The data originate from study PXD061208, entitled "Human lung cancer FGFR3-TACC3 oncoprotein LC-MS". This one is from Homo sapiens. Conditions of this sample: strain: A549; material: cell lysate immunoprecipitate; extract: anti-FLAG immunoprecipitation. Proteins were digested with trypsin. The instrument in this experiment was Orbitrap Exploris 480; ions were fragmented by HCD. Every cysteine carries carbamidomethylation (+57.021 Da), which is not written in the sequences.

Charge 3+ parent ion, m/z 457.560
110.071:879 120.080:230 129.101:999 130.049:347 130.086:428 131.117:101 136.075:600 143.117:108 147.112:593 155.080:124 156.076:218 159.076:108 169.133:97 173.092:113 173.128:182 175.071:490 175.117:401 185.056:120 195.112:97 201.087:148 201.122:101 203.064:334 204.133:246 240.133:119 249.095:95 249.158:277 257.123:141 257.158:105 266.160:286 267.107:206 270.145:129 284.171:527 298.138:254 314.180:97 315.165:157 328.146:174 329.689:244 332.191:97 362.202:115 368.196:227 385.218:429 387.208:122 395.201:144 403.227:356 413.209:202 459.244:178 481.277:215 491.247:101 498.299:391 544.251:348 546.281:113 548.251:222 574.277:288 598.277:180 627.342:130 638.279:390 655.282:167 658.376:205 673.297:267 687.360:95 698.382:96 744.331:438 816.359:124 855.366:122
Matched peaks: 110.07 immonium H, 120.08 b2-H2O^2+, 129.10 y1-H2O, 130.09 y1-NH3, 147.11 y1, 173.09 internal-EA-CO, 201.09 internal-EA, 240.13 b2-NH3, 249.10 internal-EH-H2O, 257.12 internal-QQ, 257.16 b2, 266.16 y2-H2O, 267.11 internal-EH, 284.17 y2, 314.18 b5^2+, 328.15 y5-H2O^2+, 368.20 b3-NH3, 385.22 b3, 395.20 y3-H2O, 413.21 y3, 481.28 b4-NH3, 498.30 b4, 544.25 y4, 627.34 b5, 655.28 y5-H2O, 673.30 y5, 698.38 b6, 744.33 y6, 855.37 y7-H2O
Suggested sequence: KQQLEAEMEHK
Confidence: 0.99
Modified residues: none
Chemical formula: C57H95N17O20S
Monoisotopic mass: 1369.6660 Da
Intensity explained: 53%
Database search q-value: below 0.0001
Protein match: Calmodulin-regulated spectrin-associated protein 2 (CAMSAP2, Q08AD1)
Position in protein: 1197-1207
Organism: Homo sapiens
Measured neutral mass: 1369.658 Da